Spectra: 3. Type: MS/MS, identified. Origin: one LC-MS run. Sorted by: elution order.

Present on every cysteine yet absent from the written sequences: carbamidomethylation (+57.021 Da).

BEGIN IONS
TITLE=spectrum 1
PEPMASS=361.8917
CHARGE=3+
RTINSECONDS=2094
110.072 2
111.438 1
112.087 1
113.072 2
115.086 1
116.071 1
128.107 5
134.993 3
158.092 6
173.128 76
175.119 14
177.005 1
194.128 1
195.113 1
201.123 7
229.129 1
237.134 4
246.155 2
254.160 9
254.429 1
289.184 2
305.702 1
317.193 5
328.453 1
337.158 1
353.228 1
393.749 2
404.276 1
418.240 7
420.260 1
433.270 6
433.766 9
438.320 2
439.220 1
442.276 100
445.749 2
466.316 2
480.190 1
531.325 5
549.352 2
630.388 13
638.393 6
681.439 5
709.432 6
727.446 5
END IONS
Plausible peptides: {"SLPRVLTAAR": "99%"}
Mods: none; Elemental formula: C47H86N16O13; Source protein: Peroxisomal 2,4-dienoyl-CoA reductase [(3E)-enoyl-CoA-producing] (DECR2, Q9NUI1)
Ions assigned:
mz,ion
175.119,y1
246.155,y2
317.193,y3
418.240,y4
531.325,y5
630.388,y6
393.749,y7^2
442.276,y8^2
201.123,b2
158.092,y1-NH3
229.129,y2-NH3
433.270,y8-H2O^2
433.766,y8-NH3^2
173.128,a2
254.160,int PR
353.228,int PRV
466.316,int LPRV
638.393,int PRVLTA
112.087,imm(R-NH3)

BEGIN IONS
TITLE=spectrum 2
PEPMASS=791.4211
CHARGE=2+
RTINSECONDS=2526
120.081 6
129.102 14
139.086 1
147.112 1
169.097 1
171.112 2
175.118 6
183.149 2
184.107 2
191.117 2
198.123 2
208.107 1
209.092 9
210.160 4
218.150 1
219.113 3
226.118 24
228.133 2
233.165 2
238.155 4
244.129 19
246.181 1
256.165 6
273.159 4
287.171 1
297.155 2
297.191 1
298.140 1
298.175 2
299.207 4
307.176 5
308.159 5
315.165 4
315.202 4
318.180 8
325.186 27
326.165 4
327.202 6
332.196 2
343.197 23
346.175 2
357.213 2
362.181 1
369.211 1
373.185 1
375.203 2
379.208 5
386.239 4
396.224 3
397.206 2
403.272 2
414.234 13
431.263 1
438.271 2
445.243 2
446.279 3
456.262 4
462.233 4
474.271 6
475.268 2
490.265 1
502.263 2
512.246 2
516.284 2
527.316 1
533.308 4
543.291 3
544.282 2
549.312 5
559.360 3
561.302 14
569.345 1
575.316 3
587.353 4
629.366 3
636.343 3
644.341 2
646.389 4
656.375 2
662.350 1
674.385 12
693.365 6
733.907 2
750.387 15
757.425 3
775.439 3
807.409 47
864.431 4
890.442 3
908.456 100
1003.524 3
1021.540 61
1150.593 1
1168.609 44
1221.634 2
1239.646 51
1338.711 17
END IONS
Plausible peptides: {"DKVAFITGGGSGIGFR": "99%"}
Mods: none; Elemental formula: C71H112N20O21; Source protein: Peroxisomal 2,4-dienoyl-CoA reductase [(3E)-enoyl-CoA-producing] (DECR2, Q9NUI1)
Ions assigned:
mz,ion
175.118,y1
379.208,y3
549.312,y5
636.343,y6
693.365,y7
750.387,y8
807.409,y9
908.456,y10
1021.540,y11
1168.609,y12
1239.646,y13
1338.711,y14
733.907,y15^2
244.129,b2
343.197,b3
414.234,b4
561.302,b5
674.385,b6
775.439,b7
445.243,b9^2
362.181,y3-NH3
475.268,y4-NH3
890.442,y10-H2O
1003.524,y11-H2O
502.263,y11-H2O^2
1150.593,y12-H2O
1221.634,y13-H2O
226.118,b2-H2O
325.186,b3-H2O
396.224,b4-H2O
397.206,b4-NH3
543.291,b5-H2O
656.375,b6-H2O
757.425,b7-H2O
315.202,a3
386.239,a4
533.308,a5
646.389,a6
171.112,int VA
191.117,int AF-CO
219.113,int AF
228.133,int GIG
299.207,int KVA
315.165,int GSGI
318.180,int VAF
332.196,int AFI
375.203,int GIGF
431.263,int VAFI
120.081,imm(F)

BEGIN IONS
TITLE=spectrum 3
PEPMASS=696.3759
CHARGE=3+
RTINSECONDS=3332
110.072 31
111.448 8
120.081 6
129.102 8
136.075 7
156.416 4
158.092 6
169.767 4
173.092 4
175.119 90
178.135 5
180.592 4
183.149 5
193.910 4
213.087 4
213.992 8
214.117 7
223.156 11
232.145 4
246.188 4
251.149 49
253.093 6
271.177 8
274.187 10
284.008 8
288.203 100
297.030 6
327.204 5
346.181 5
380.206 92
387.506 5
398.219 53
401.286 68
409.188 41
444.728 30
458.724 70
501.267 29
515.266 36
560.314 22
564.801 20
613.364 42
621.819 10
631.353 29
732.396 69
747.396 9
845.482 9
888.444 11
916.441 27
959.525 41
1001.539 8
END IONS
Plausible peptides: {"FFRDHGGVIVNITATLGNR": "99%"}
Mods: none; Elemental formula: C93H147N29O26; Source protein: Peroxisomal 2,4-dienoyl-CoA reductase [(3E)-enoyl-CoA-producing] (DECR2, Q9NUI1)
Ions assigned:
mz,ion
175.119,y1
346.181,y3
560.314,y5
631.353,y6
732.396,y7
845.482,y8
959.525,y9
409.188,b7^2
916.441,b8
458.724,b8^2
515.266,b9^2
564.801,b10^2
621.819,b11^2
158.092,y1-NH3
888.444,a8
173.092,int TA
214.117,int VN
253.093,int DH
327.204,int IVN
110.072,imm(H)
120.081,imm(F)

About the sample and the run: Sample species: Homo sapiens. Protease used: trypsin. The fragments were produced by HCD.